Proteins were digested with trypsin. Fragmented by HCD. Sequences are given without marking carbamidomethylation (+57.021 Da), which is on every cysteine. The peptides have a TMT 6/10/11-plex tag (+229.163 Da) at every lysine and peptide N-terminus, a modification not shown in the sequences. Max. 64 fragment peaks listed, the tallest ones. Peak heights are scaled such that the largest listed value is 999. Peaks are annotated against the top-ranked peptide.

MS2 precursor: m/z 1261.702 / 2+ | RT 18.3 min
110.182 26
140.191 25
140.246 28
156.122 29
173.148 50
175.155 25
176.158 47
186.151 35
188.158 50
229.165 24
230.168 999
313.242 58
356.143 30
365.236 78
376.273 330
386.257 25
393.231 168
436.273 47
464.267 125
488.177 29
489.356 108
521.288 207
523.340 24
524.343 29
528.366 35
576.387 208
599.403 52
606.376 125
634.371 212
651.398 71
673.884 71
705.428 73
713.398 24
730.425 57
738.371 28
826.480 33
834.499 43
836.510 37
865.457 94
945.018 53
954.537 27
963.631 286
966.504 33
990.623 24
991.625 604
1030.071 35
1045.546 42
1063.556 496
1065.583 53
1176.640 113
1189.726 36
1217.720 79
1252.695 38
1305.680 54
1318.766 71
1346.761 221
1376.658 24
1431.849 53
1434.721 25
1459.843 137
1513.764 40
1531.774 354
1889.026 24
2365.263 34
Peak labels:
376.273 y1
489.356 y2
576.387 y3
705.428 y4
865.457 y5
966.504 y6
1063.556 y7
1176.640 y8
1305.680 y9
1434.721 y10
1531.774 y11
1889.026 y12
945.018 y12^2+
1030.071 y14^2+
1065.583 y15^2+
393.231 b1
464.267 b2
521.288 b3
634.371 b4
991.625 b5
1217.720 b7
1346.761 b8
673.884 b8^2+
1459.843 b9
730.425 b9^2+
1045.546 y7-H2O
1513.764 y11-H2O
365.236 a1
436.273 a2
606.376 a4
963.631 a5
1189.726 a7
1318.766 a8
1431.849 a9
1252.695 prec-H2O^2+
356.143 PEE internal
488.177 PTCE internal
528.366 GLK internal
599.403 AGLK internal
713.398 KPEE internal
230.168 tag ion
Leading candidate: YAGLKPEELPTCESLK (prob. 99%)
Formula: C105[13C]12H191N22[15N]3O33S
Share of listed intensity explained: 88%
Backbone bonds with an ion: 15 of 15
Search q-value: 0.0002
Observed mass: 2521.389 Da